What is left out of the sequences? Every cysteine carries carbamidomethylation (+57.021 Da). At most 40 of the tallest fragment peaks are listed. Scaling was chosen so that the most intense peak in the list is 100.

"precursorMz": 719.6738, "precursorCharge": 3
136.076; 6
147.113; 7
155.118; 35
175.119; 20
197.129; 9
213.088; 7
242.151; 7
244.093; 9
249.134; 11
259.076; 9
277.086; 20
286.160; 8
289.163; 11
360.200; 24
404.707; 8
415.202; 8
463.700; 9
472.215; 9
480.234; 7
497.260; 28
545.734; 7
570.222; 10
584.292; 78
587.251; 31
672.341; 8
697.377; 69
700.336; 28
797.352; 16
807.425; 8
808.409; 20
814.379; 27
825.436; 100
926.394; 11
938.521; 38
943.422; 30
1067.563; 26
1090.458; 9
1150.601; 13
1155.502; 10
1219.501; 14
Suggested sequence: [Acetyl]-KMEGDLNEMEIQLSHANR
P(correct): 0.99
Modifications: acetylation on the N-terminus
Elemental formula: C88H145N27O32S2
Theoretical neutral mass: 2155.9990 Da
Precursor error: +0.2 ppm
Matched intensity: 61%
Bond coverage: 9 of 17
Order not shown by the fragments: K1-M9
Peak labels: y1 = 175.119, y2 = 289.163, y3 = 360.200, y4 = 497.260, y4^2 = 249.134, y5 = 584.292, y6 = 697.377, y7 = 825.436, y8 = 938.521, y9 = 1067.563, b9 = 1090.458, b9^2 = 545.734, b10 = 1219.501, y4-17 = 480.234, y7-18 = 807.425, y7-17 = 808.409, y7-17^2 = 404.707, int IQ = 242.151, int NE = 244.093

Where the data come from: The sample derives from Homo sapiens. Recorded for this sample: clinical group: histologically normal; time: fetal; material: heart; extract: SDS-PAGE gel protein fractionation; method: gel fractionation, LTQ Orbitrap Velos; fraction: 06. enzyme=trypsin. Fragmentation: HCD.